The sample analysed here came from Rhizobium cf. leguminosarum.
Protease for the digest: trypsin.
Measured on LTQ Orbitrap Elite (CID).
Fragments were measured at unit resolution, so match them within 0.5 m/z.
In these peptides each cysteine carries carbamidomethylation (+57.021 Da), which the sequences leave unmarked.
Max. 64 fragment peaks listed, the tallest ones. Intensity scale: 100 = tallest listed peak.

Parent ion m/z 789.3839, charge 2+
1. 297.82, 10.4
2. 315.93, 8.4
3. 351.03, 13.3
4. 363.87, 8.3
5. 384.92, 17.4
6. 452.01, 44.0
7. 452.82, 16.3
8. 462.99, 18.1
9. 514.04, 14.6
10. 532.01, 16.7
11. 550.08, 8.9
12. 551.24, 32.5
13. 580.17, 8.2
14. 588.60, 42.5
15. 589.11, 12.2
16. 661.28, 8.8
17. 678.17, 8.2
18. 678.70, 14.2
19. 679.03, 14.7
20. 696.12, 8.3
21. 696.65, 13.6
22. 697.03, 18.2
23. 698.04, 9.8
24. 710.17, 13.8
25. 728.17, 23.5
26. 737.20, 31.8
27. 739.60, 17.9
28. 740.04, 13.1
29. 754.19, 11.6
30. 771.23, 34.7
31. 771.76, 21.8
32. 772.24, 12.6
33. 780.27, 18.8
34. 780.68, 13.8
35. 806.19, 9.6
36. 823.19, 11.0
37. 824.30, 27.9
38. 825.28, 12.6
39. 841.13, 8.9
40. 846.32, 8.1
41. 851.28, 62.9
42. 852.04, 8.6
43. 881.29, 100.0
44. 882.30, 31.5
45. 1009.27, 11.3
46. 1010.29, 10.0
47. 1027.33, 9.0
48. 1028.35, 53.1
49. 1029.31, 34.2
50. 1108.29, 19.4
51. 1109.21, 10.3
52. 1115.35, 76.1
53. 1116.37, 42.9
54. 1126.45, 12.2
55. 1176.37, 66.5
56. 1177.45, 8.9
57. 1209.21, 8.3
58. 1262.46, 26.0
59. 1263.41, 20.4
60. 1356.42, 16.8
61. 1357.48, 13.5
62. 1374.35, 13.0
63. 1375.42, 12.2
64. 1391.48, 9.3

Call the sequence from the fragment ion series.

The precursor m/z of 789.3839 at charge 2+ translates to a neutral mass of 1576.753 Da.

Reading from the C-terminal end, the y series starts at water plus a proton (19.018):
y? 351.03: +332.01 = a gap of unknown composition
y? 452.01: +100.98 = T
y? 551.24: +99.23 = V
y? 737.20: +185.96 = W
y? 824.30: +87.10 = S
y? 881.29: +56.99 = G
y? 1028.35: +147.06 = F
y? 1115.35: +87.00 = S
y? 1262.46: +147.11 = F
y? 1391.48: +129.02 = E
Gap between the last y ion and the whole peptide (MH+): 186.28 = a gap consistent with W, or A + D, or E + G, or S + V

Beginning at a proton (1.007), read the b ions from the N-terminus:
b? 315.93: +314.92 = a gap consistent with E + W
b? 462.99: +147.06 = F
b? 550.08: +87.09 = S
b? 697.03: +146.95 = F
b? 754.19: +57.16 = G
b? 841.13: +86.94 = S
b? 1027.33: +186.20 = W
b? 1126.45: +99.12 = V

These singly charged ions give only part of the sequence: [186.28]EFSFGSWVT[332.01].

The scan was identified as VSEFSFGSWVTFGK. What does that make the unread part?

- VS: calculated 186.100, observed 186.28
- FGK: calculated 332.185, observed 332.01
Total: 1576.756 Da calculated, 1576.753 Da from the precursor.

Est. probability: 0.99
Peak assignments: 315.93 b3, 351.03 y3, 452.01 y4, 452.82 y4+i, 462.99 b4, 532.01 b5-H2O, 550.08 b5, 551.24 y5, 697.03 b6, 698.04 b6+i, 737.20 y6, 754.19 b7, 780.27 p-H2O(2+), 823.19 b8-H2O, 824.30 y7, 825.28 y7+i, 841.13 b8, 881.29 y8, 882.30 y8+i, 1009.27 b9-H2O, 1027.33 b9, 1028.35 y9, 1029.31 y9+i, 1108.29 b10-H2O, 1109.21 b10-H2O+i, 1115.35 y10, 1116.37 y10+i, 1126.45 b10, 1262.46 y11, 1263.41 y11+i, 1356.42 b12-H2O, 1357.48 b12-H2O+i, 1391.48 y12